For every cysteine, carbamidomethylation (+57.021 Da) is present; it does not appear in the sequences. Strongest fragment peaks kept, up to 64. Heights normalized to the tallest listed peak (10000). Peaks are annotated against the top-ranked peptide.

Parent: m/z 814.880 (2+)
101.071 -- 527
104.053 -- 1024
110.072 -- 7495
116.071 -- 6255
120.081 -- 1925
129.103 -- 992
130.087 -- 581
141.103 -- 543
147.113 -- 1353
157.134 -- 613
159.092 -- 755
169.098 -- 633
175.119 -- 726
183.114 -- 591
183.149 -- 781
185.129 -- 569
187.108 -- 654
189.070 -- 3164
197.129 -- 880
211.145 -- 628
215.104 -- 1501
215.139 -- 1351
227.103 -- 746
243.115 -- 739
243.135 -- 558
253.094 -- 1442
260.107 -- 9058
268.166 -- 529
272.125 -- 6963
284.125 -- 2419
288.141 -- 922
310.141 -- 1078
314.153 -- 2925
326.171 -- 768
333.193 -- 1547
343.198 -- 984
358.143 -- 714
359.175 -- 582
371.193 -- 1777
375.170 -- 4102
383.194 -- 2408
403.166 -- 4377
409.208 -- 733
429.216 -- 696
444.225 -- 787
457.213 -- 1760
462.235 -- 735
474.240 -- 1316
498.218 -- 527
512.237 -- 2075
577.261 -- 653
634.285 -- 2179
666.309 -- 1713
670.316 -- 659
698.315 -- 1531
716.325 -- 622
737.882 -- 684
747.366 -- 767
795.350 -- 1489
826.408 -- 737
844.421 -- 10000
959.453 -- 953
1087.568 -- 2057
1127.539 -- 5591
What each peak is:
imm(M) 104.053
y1-H2O 129.103
y1-NH3 130.087
y1 147.113
imm(W) 159.092
b2 189.070
b3 260.107
internal VPA 268.166
internal GAE[Methyl] 272.125
internal PAD 284.125
internal DPL 326.171
y2 333.193
internal GAE[Methyl]V 371.193
a4 375.170
internal VPAD 383.194
b4 403.166
y3-H2O 444.225
y3 462.235
internal PLGDE 512.237
y4 577.261
y5 634.285
internal PLGDEW 698.315
y6 747.366
y7-H2O 826.408
y7 844.421
y8 959.453
y10 1127.539
Sequence: MGAE[Methyl]VPADPLGDEWK
Confidence: highly likely
PTMs: methylation on E4
Monoisotopic mass: 1627.7552 Da
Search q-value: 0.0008
Species: Neurospora crassa
Observed mass: 1627.745 Da

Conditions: Material from Neurospora crassa was analysed. Proteins were subjected to digestion with trypsin. The measurements were made on Q Exactive.